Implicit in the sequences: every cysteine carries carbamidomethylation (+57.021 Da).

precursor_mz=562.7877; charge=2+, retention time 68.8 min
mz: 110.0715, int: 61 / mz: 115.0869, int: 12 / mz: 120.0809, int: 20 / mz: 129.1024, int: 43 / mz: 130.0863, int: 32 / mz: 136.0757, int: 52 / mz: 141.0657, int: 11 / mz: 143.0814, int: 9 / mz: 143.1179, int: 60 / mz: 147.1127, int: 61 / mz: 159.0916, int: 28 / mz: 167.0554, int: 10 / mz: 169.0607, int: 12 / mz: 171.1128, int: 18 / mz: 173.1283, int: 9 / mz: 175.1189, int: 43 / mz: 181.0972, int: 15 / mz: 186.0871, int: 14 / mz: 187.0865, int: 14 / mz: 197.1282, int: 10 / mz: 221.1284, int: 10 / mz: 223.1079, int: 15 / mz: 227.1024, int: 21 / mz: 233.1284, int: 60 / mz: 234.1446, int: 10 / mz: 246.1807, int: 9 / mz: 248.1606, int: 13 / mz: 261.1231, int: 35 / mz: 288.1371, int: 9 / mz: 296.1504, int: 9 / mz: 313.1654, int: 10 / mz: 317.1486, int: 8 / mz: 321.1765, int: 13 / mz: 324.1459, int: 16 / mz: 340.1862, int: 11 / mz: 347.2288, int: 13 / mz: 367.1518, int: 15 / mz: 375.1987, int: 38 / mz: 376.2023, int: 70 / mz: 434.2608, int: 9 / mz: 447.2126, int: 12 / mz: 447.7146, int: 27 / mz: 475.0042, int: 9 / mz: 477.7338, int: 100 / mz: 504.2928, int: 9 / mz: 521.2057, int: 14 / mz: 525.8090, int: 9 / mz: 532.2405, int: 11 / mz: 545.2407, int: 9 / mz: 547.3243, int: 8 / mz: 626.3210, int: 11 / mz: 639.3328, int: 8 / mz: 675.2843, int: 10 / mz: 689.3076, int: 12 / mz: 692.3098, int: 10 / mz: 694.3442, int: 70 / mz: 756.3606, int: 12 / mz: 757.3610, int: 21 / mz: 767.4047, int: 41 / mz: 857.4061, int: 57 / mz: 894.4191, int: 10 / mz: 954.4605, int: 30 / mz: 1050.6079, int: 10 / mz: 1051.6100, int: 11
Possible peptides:
1. GLPYMEISSK	99%
Modified residues: none | Elemental formula: C50H81N11O16S | Theoretical neutral mass: 1123.5583 Da | Backbone bonds with an ion: 7 of 9 | Observed mass: 1123.561 Da
Annotation: 129.1024 -> y1-H2O | 130.0863 -> y1-NH3 | 136.0757 -> imm Y | 143.1179 -> a2 | 147.1127 -> y1 | 171.1128 -> b2 | 234.1446 -> y2 | 321.1765 -> y3 | 434.2608 -> y4 | 477.7338 -> y8++ | 521.2057 -> int. PYME | 694.3442 -> y6 | 857.4061 -> y7 | 954.4605 -> y8

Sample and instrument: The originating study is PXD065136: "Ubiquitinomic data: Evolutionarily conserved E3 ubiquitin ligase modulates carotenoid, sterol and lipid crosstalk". Sample origin: Phaffia rhodozyma. Sample details: strain: CBS 6938; genotype: wild type; material: cells; time: 12 h culture; extract: K-ε-GG ubiquitin remnant peptide enrichment. The proteins had been digested by trypsin. Fragmentation was carried out by HCD, with Q Exactive HF-X as the instrument.